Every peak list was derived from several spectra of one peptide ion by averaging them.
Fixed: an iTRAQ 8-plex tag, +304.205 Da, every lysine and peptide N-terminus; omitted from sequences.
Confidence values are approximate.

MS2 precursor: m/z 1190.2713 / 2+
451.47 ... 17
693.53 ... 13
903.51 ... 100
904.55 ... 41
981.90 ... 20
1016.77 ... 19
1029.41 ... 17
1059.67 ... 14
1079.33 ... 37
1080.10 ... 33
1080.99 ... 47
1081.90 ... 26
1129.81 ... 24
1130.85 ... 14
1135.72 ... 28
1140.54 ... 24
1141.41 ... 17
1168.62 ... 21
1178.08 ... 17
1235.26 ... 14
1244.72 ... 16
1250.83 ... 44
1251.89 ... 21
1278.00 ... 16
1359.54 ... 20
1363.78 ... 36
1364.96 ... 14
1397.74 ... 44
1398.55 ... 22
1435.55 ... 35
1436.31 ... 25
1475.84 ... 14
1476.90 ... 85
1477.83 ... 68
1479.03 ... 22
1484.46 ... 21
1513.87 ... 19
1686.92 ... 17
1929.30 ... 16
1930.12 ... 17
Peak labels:
- y1, 451.47
- y3, 693.53
- y5, 903.51
- y5 M+1, 904.55
- y12(2+), 981.90
- y6, 1016.77
- y7, 1129.81
- y7 M+1, 1130.85
- b5, 1135.72
- y8, 1244.72
- b6, 1250.83
- b6 M+1, 1251.89
- b7, 1363.78
- b7 M+1, 1364.96
- b8, 1476.90
- b8 M+1, 1477.83
- b10, 1686.92
- b12, 1929.30
- b12 M+1, 1930.12
Best match: ITAIKDIIPILEK (confidence 0.99)
Modifications: only the fixed ones
Chemical formula: C90[13C]21H195N24[15N]3O28
Calculated mass: 2378.5280 Da
Intensity explained: 55%
Backbone bonds with an ion: 7 of 12
Protein: Chaperonin 60 subunit alpha 1, chloroplastic (CPN60A1, P21238)
Protein's organism: Arabidopsis thaliana
Stretches of unproven order: T2-K5, P9-I10, L11-E12

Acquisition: Sample organism: Arabidopsis thaliana. MS/MS fragmentation: CID. Expect fragment mass errors of up to 0.5 m/z.